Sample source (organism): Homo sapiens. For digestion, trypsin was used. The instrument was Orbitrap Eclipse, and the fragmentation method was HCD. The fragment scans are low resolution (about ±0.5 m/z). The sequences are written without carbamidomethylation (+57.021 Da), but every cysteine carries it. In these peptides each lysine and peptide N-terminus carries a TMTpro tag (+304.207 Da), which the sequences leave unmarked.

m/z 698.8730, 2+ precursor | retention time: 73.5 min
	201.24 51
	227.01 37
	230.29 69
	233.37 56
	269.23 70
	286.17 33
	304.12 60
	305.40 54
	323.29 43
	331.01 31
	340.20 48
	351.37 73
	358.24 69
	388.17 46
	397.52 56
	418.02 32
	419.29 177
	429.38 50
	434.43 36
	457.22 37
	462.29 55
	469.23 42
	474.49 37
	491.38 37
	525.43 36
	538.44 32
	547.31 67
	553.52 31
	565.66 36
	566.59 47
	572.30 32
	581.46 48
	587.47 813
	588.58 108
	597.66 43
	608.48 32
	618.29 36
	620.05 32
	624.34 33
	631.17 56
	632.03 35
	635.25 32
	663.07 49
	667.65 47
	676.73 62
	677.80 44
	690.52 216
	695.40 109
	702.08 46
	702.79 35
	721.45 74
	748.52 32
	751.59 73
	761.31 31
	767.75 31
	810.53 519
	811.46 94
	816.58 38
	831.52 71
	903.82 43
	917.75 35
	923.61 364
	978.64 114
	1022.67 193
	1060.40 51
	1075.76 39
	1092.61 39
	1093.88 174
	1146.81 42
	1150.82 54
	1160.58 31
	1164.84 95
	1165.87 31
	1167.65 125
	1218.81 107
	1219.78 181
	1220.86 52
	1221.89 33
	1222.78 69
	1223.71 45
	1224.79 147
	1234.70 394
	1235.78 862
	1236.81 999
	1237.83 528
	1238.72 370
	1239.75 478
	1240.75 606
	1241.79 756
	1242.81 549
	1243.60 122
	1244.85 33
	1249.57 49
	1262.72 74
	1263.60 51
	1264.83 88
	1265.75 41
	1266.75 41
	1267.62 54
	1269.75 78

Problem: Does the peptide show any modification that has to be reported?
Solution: No, none.

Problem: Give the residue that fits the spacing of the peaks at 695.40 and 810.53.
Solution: A difference of 115.13 is observed; it matches aspartate (D), residue mass 115.03.

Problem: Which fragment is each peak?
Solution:
358.24,y(3)-NH3
419.29,b(1)
538.44,a(2)
566.59,b(2)
587.47,y(5)
588.58,y(5) isotope
695.40,b(3)
810.53,b(4)
811.46,b(4) isotope
831.52,y(7)
923.61,b(5)
978.64,y(8)
1022.67,b(6)
1075.76,b(7)-H2O
1093.88,b(7)
1222.78,b(8)
1223.71,b(8) isotope

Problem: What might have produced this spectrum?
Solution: NFEDIVAER
Confidence: 99%

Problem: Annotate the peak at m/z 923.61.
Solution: m/z 923.61 represents b(5), namely the first 5 residues (NFEDI), charge 1+.

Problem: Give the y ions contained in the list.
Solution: y5, y7 and y8.

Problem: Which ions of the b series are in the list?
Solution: b1, b2, b3, b4, b5, b6, b7 and b8.